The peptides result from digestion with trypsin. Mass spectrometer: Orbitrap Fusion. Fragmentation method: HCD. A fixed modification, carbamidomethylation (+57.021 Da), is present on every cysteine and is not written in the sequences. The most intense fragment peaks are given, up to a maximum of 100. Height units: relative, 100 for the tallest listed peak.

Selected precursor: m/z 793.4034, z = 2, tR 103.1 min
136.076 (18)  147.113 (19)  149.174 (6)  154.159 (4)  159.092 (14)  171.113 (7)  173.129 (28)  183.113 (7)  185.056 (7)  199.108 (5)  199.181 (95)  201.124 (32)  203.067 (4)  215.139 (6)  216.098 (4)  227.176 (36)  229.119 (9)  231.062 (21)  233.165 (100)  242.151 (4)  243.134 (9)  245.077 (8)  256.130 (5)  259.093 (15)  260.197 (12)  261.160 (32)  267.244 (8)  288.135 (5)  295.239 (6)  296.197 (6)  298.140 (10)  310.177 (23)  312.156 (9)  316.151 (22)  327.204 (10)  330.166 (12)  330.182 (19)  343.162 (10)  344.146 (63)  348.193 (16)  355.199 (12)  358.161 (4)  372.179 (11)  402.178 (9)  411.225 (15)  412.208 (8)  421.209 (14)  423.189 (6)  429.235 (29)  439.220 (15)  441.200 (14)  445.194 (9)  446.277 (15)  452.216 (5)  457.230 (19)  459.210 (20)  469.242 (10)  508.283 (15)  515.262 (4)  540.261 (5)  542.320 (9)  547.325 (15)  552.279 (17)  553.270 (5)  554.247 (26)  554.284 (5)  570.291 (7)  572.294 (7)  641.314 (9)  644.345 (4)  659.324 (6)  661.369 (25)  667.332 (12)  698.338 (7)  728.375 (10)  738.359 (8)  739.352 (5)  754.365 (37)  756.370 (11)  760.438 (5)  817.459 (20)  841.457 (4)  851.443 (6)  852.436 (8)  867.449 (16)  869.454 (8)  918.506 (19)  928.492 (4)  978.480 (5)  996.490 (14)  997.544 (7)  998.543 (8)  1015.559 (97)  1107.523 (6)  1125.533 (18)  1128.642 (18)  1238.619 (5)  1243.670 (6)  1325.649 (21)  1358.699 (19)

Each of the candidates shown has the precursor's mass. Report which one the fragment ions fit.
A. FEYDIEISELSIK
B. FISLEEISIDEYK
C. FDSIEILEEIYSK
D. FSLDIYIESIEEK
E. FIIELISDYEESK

B, peptide FISLEEISIDEYK. b and y ions with a match: 3 for A, 13 for B, 1 for C, 5 for D and 3 for E.

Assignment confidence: 99%
Fragment assignments:
136.076  immonium Y
147.113  y1
233.165  a2
261.160  b2
298.140  int(SID-H2O)
310.177  y2
312.156  int(SLE-H2O)
316.151  int(SID)
330.166  int(SLE)
330.182  b3-H2O
348.193  b3
358.161  int(IDE)
372.179  int(LEE)
421.209  y3-H2O
429.235  int(ISID)
439.220  y3
445.194  int(SIDE)
459.210  int(SLEE)
554.247  y4
667.332  y5
754.365  y6
867.449  y7
978.480  y8-H2O
996.490  y8
1107.523  y9-H2O
1125.533  y9
1238.619  y10
1325.649  y11
Looks chimeric with: ILNDLPTGVNTWLK, charge 2, m/z 792.44; its peaks: b2 227.176, y2 260.197, y3 446.277, y4 547.325, y5 661.369, y6 760.438, y7 817.459, y8 918.506, y9 1015.559, y10 1128.642, y11 1243.670